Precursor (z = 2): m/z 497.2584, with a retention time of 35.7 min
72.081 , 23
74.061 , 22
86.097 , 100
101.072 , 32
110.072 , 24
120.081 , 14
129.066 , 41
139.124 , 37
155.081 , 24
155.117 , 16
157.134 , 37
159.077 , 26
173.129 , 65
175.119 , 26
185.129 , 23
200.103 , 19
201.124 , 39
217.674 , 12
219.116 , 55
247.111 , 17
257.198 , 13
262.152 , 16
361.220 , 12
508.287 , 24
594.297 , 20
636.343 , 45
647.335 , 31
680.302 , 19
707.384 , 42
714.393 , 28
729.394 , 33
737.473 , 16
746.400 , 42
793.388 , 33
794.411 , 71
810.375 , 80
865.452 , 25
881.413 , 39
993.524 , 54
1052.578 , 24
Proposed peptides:
1. GAASAQFVSR - 99%
Calculated mass: 992.5039 Da; Precursor mass error: -1.7 ppm; Intensity explained: 30%; Cleavages seen: 8 of 9; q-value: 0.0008; Protein: Importin-4 (IPO4, Q8TEX9); Protein's organism: Homo sapiens; Observed mass: 992.502 Da; Order not shown by the fragments: G1-A2
Annotated peaks: 175.119 = y1; 262.152 = y2; 361.220 = y3; 508.287 = y4; 636.343 = y5; 707.384 = y6; 794.411 = y7; 865.452 = y8; 129.066 = b2; 200.103 = b3; 101.072 = a2; 72.081 = immonium V; 120.081 = immonium F

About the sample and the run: Organism(s): Homo sapiens. The sample: extract: MHC class I immunoprecipitated peptides. Protease: none. The mass spectrometer used for acquisition was orbitrap.